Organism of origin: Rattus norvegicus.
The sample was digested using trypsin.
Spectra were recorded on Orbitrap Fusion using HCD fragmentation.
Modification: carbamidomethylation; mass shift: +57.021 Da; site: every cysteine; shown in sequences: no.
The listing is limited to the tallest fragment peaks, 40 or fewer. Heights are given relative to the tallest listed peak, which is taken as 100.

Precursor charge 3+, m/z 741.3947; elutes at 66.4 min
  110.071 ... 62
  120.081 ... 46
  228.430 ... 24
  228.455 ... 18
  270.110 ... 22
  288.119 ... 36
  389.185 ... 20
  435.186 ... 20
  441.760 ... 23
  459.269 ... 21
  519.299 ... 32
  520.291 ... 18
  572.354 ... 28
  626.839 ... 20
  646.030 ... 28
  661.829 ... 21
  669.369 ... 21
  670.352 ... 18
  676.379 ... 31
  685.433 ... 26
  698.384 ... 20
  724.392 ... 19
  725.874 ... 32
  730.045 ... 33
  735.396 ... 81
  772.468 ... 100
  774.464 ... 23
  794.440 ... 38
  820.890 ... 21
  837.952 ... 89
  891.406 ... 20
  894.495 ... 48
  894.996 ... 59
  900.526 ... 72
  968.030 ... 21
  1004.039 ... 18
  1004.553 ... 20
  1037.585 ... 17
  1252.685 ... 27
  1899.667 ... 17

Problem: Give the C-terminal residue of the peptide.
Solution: Arginine, written R.

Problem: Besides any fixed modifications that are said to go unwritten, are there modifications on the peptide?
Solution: No.

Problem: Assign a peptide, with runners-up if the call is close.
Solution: ESAFLSHVVSQHQSLLGNIR (prob. 99%)

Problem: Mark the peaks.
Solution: y7 = 772.468, y15^2 = 837.952, precursor-18^3 = 735.396, y8 = 900.526, imm(H) = 110.071, y16^2 13C = 894.996, y16^2 = 894.495, imm(F) = 120.081, y14^2 = 794.440, b3 = 288.119, y9^2 = 519.299, y12^2 = 676.379, y5 = 572.354, y11 = 1252.685, y6 = 685.433, y8-18^2 = 441.760, b3-18 = 270.110, y17^2 = 968.030, y4 = 459.269, y18^3 = 669.369, b12^2 = 661.829, y19^3 = 698.384, b4 = 435.186, y11^2 = 626.839, y9 = 1037.585